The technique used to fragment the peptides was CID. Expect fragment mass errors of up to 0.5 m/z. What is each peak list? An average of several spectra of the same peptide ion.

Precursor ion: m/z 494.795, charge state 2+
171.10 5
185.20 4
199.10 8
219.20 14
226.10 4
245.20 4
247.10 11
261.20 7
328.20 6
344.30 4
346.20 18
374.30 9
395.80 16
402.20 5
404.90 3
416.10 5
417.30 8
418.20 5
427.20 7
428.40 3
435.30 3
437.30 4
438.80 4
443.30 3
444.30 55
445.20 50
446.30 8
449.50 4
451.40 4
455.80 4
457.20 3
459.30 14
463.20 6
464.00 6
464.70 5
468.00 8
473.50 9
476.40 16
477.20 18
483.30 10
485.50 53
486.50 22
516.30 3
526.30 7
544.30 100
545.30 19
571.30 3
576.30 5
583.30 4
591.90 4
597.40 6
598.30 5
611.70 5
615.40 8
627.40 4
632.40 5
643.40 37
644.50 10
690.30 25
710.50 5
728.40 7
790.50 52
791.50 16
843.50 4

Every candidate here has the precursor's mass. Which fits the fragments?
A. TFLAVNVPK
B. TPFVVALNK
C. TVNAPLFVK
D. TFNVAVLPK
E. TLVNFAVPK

Option B. How many b and y ions does each candidate match? 3 for A, 12 for B, 2 for C, 2 for D and 2 for E.

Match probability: 99%
Peak annotations:
544.30: y5
444.30: y8^2
485.50: p-H2O^2
790.50: y7
643.40: y6
545.30: y5 13C
346.20: b3
791.50: y7 13C
395.80: y7^2
644.50: y6 13C
374.30: y3
615.40: b6
199.10: b2
261.20: y2
728.40: b7
427.20: b4-H2O
597.40: b6-H2O
328.20: b3-H2O
710.50: b7-H2O
171.10: a2
516.30: a5